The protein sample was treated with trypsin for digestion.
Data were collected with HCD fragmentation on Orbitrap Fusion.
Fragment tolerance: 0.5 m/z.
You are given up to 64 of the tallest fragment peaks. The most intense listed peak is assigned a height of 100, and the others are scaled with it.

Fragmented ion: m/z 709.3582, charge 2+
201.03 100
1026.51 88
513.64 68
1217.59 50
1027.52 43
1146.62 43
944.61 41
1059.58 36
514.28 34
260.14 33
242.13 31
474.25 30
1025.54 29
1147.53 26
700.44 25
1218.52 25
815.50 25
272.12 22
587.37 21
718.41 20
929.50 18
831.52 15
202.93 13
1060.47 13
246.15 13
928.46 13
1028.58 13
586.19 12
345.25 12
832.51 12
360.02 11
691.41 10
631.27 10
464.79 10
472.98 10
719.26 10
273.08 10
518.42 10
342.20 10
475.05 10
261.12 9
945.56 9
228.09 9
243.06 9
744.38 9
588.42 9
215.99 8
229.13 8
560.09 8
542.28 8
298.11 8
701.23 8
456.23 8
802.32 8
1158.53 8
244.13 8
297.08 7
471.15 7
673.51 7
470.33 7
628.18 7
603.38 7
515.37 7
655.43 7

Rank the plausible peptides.
1. AEASDEDLIEVVK (almost certain)

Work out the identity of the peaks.
246.15 = y2 +VK, 345.25 = y3 +V, 587.37 = y5 +IE, 700.44 = y6 +L, 815.50 = y7 +D, 944.61 = y8 +E, 472.98 = y8++, 1059.58 = y9 +D, 1146.62 = y10 +S, 1217.59 = y11 +A, 201.03 = b2 +AE, 272.12 = b3 +A, 603.38 = b6 +SDE, 718.41 = b7 +D, 228.09 = y2-H2O, 456.23 = b5-H2O, 474.25 = b5 or y4, 588.42 = y5 M+1, 719.26 = b7 M+1, 945.56 = y8 M+1, 1060.47 = y9 M+1, 1147.53 = y10 M+1, 1218.52 = y11 M+1